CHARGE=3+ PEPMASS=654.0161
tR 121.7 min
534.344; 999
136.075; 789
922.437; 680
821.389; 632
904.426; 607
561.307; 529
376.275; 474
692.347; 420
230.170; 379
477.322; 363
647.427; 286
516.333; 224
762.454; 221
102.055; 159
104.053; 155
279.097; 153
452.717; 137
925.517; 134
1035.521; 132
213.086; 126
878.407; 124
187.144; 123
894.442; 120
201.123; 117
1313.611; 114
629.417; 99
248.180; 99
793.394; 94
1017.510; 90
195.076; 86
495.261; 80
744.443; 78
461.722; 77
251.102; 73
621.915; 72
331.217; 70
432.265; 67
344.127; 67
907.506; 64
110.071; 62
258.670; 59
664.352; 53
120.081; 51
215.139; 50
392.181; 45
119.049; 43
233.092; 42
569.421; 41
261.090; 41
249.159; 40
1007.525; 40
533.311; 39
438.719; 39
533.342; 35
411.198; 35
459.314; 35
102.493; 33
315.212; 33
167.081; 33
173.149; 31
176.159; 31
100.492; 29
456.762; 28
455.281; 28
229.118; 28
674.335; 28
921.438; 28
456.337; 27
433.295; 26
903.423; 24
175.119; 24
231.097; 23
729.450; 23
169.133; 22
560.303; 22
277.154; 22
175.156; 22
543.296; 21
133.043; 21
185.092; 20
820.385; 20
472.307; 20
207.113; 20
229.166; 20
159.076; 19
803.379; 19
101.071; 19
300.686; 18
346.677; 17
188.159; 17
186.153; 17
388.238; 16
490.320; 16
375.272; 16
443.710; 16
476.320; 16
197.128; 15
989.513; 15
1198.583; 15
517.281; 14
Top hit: [TMT6plex]-TTEMETIYDLGTK[TMT6plex] (prob. 0.99)
Error: -0.6 ppm | Matched intensity: 83% | Backbone bonds with an ion: 12 of 12 | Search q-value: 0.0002 | Precursor neutral mass: 1959.026 Da
Fragment ions: immonium E = 102.055, immonium M = 104.053, immonium Y = 136.075, int(GT) = 159.076, int(TI-CO) = 187.144, int(TI-H2O) = 197.128, int(DL-CO) = 201.123, int(TE-H2O) = 213.086, int(TI) = 215.139, int(DL) = 229.118, tag ion = 230.170, int(TE) = 231.097, int(IY-CO) = 249.159, int(YD-CO) = 251.102, y3-H2O++ = 258.670, int(EM) = 261.090, int(IY) = 277.154, int(YD) = 279.097, y4-H2O++ = 315.212, b1+ = 331.217, y1+ = 376.275, int(IYD) = 392.181, b2+ = 432.265, y2-H2O+ = 459.314, y2+ = 477.322, y3-H2O+ = 516.333, a3+ = 533.311, y3+ = 534.344, b3-H2O+ = 543.296, b3+ = 561.307, y4-H2O+ = 629.417, y4+ = 647.427, a4+ = 664.352, b4-H2O+ = 674.335, b4+ = 692.347, y5-H2O+ = 744.443, y5+ = 762.454, a5+ = 793.394, b5-H2O+ = 803.379, b5+ = 821.389, a6+ = 894.442, b6-H2O+ = 904.426, y6-H2O+ = 907.506, b6+ = 922.437, y6+ = 925.517, a7+ = 1007.525, b7-H2O+ = 1017.510, b7+ = 1035.521, b8+ = 1198.583, b9+ = 1313.611

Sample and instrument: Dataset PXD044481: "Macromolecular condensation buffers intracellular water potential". The analysed material came from Mus musculus. Sample conditions: material: primary lung fibroblasts; tmt channels: control, hypoosmotic, hyperosmotic, low temperature, high temperature (duplicates) mixed in one run. Digestion: trypsin. Spectra from Q Exactive, fragmentation method HCD.